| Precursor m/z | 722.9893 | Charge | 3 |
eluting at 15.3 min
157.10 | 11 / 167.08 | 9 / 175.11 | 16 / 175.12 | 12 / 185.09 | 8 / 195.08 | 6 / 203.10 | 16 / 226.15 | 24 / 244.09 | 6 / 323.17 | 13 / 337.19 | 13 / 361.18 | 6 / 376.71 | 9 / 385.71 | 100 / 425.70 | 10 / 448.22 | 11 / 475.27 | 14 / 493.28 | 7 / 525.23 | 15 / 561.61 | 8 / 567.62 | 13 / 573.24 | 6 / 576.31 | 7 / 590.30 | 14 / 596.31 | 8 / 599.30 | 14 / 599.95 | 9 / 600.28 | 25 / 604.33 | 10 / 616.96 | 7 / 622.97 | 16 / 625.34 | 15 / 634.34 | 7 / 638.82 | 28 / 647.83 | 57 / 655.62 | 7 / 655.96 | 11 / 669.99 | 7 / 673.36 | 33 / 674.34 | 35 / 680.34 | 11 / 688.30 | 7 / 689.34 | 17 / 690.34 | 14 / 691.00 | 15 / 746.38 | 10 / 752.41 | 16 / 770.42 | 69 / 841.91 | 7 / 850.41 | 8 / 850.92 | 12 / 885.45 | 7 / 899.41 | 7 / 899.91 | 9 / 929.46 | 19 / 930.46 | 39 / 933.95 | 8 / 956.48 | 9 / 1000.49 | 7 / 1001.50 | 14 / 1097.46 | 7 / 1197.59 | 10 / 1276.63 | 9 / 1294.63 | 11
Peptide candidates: {"TTPS[+79.9663]PKT[+79.9663]PPGSGEPPKSGER": "85%", "TT[+79.9663]PSPKT[+79.9663]PPGSGEPPKSGER": "10%"}
Same sequence; the site is what is uncertain.
Molecular formula: C85H141N25O37P2 | Theoretical neutral mass: 2165.9395 Da | Bond coverage: 10 of 19 | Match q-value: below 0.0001 | Protein: Microtubule-associated protein tau (Mapt, P10637) | Protein positions: 467-486 | Stretches of unproven order: P3-T7, P9-S11, G12-E13, G18-E19
Explained peaks for the first candidate:
175.12,y1
361.18,y3
448.22,y4
576.31,y5
673.36,y6
337.19,y6^2
770.42,y7
385.71,y7^2
956.48,y9
1197.59,y12
599.30,y12^2
1294.63,y13
647.83,y13^2
655.62,y18^3
203.10,b2
752.41,y7-18
376.71,y7-18^2
1276.63,y13-18
638.82,y13-18^2
689.34,y14-98^2
841.91,y16-18^2
933.95,y18-98^2
185.09,b2-18
175.11,a2
690.34,p-98^3
226.15,int PK
525.23,int PPGSGE
596.31,int PPKSGE
655.96,y18^3+i

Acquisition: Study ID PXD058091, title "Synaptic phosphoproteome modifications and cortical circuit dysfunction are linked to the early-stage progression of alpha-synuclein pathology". organism=Mus musculus. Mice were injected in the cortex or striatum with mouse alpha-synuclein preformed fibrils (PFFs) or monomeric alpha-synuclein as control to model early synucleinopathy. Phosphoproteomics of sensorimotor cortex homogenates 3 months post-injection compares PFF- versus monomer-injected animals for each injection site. Enzyme: trypsin. Measured on Orbitrap Fusion Lumos (HCD).